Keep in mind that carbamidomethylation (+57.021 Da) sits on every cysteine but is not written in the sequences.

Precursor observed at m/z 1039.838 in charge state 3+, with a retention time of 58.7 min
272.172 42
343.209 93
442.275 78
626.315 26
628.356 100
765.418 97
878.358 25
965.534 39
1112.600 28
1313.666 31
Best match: (pyro)-QKTGLDSPTGFDSSDITANSFTVHWVAPR
ID confidence: strong, 90%
Modifications: cyclisation to pyroglutamate on the N-terminus; Formula: C138H205N37O46; Calculated monoisotopic mass: 3116.4839 Da; Bonds covered: 9 of 28; Source protein: Fibronectin (Fn1, P11276); Protein positions: 1444-1472; Species: Mus musculus; Precursor neutral mass: 3116.492 Da
Peak annotations: y2 (272.172), y3 (343.209), y4 (442.275), y5 (628.356), y6 (765.418), y8 (965.534), y9 (1112.600), y11 (1313.666), b6 (626.315)

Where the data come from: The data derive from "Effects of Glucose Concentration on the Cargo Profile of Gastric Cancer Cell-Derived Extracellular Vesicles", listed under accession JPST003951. The sample derives from Mus musculus. Experimental condition: strain: GAN-KP gastric cancer cells; material: extracellular vesicles from conditioned medium. Proteins were proteolysed with trypsin. These spectra were measured on Q Exactive.